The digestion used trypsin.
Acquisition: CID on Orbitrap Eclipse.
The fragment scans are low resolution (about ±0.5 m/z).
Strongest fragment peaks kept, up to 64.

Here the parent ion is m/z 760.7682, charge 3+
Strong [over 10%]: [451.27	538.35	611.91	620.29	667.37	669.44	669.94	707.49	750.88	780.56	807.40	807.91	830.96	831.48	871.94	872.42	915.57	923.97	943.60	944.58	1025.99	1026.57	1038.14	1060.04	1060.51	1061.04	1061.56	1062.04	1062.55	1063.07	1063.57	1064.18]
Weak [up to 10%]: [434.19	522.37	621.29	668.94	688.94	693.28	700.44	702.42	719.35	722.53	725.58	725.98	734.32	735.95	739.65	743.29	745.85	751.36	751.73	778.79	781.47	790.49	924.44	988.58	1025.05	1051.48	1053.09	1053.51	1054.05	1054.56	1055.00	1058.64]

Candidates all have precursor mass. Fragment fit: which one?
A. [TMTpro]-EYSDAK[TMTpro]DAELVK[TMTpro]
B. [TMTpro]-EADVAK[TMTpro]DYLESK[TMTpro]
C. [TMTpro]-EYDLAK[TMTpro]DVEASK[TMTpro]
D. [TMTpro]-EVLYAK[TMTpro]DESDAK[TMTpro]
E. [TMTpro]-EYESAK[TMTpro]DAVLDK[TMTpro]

[TMTpro]-EADVAK[TMTpro]DYLESK[TMTpro], labeled B. Matching the b and y ions to the spectrum gives 4 for A, 19 for B, 8 for C, 8 for D and 8 for E.

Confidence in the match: almost certain
Fragment ions: 669.44 b7(2+), 943.60 y5, 830.96 y9(2+), 620.29 b3, 871.94 b10(2+), 807.40 b9(2+), 667.37 y3, 538.35 y2, 611.91 b6(2+), 451.27 y1, 780.56 y4, 750.88 b8(2+), 944.58 y5 iso1, 923.97 y11(2+), 1058.64 y6, 621.29 b3 iso1, 745.85 y7(2+), 719.35 b4, 790.49 b5